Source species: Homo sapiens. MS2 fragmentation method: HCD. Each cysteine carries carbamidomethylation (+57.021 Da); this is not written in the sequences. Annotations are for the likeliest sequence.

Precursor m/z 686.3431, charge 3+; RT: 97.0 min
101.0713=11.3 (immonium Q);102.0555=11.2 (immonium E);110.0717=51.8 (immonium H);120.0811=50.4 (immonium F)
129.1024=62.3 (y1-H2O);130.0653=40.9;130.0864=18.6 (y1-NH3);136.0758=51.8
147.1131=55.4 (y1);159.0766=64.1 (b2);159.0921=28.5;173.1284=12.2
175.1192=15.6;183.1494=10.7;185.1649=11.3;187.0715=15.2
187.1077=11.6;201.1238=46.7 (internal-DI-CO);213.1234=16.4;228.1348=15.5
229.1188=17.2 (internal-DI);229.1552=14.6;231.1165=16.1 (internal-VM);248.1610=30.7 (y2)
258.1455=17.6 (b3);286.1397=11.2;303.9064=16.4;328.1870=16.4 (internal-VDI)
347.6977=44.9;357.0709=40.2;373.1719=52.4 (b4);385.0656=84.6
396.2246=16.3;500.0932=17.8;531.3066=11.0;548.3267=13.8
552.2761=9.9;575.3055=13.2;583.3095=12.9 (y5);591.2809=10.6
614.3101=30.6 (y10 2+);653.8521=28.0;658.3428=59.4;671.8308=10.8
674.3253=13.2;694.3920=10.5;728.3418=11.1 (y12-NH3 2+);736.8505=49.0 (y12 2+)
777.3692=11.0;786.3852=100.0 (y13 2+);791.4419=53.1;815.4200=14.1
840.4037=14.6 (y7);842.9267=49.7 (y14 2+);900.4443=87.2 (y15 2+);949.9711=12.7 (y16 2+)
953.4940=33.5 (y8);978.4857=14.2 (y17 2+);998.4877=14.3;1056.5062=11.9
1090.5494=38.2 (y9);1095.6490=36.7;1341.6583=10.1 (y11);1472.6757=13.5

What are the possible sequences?
TGVDIVMNHHLQETSFTK [99%]